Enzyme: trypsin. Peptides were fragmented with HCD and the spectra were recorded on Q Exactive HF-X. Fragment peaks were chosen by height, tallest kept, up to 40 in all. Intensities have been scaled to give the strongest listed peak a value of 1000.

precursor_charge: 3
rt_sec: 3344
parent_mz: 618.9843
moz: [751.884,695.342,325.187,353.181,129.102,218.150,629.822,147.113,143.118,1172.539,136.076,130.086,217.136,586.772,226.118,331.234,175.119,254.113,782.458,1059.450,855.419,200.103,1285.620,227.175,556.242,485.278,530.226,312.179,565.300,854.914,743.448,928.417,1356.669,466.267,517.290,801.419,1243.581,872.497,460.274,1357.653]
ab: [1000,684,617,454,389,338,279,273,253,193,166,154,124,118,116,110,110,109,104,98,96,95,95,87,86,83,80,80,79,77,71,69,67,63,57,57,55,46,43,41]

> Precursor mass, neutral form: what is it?
Evaluating 3 × (m/z − 1.00728) gives 1853.931 Da.

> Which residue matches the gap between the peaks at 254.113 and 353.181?
The spacing of 99.068 matches valine (V), whose residue mass is 99.068.

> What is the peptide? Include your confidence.
1. [-17.0265]-QAAVLMEQERQQEIAK (99%)

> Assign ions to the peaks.
129.102 y1-H2O+, 130.086 y1-NH3+, 147.113 y1+, 218.150 y2+, 226.118 a3+, 254.113 b3+, 325.187 a4+, 331.234 y3+, 353.181 b4+, 460.274 y4+, 466.267 b5+, 565.300 y9++, 629.822 y10++, 695.342 y11++, 751.884 y12++, 801.419 y13++, 854.914 b15++, 855.419 b15++ iso1, 872.497 y7+

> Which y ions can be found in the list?
y1, y2, y3, y4, y7, y9, y10, y11, y12 and y13.